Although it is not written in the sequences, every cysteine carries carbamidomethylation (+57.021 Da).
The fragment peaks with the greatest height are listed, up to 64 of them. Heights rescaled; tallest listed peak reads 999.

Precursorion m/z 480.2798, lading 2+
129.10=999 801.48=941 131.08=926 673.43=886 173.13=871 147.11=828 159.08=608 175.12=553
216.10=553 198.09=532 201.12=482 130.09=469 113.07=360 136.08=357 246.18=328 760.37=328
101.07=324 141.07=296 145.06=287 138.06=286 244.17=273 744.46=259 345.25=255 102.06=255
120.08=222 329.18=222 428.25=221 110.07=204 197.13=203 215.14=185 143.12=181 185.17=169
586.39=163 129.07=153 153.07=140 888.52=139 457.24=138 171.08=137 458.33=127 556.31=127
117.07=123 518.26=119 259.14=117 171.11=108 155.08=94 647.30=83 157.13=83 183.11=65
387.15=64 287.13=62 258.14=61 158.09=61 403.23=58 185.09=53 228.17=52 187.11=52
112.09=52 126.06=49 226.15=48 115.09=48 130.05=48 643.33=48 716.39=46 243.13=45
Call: ASGASQLVVK
Reliability: confident, 99%
Not ruled out: n/a
Modifications: none
Calculated monoisotopic mass: 958.5447 Da
Mass error: +0.3 ppm
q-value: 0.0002
Annotation: 147.11 [y1]; 246.18 [y2]; 345.25 [y3]; 458.33 [y4]; 586.39 [y5]; 673.43 [y6]; 744.46 [y7]; 801.48 [y8]; 888.52 [y9]; 159.08 [b2]; 216.10 [b3]; 287.13 [b4]; 129.10 [y1-H2O]; 130.09 [y1-NH3]; 228.17 [y2-H2O]; 141.07 [b2-H2O]; 198.09 [b3-H2O]; 131.08 [a2]; 259.14 [a4]; 117.07 [int SG-CO]; 129.07 [int GA]; 145.06 [int SG]; 329.18 [int SQL]; 428.25 [int SQLV]; 101.07 [imm. Q]

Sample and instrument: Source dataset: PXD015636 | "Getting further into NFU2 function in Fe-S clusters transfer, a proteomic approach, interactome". Sample from Arabidopsis thaliana. Experimental condition: material: aerial tissues of seedlings; time: 2 weeks old; extract: anti-GFP co-immunoprecipitation after formaldehyde crosslinking. Proteolysis was carried out with trypsin. The instrument in this experiment was Q Exactive. The software merged each recognised isotope cluster into one peak at charge 1.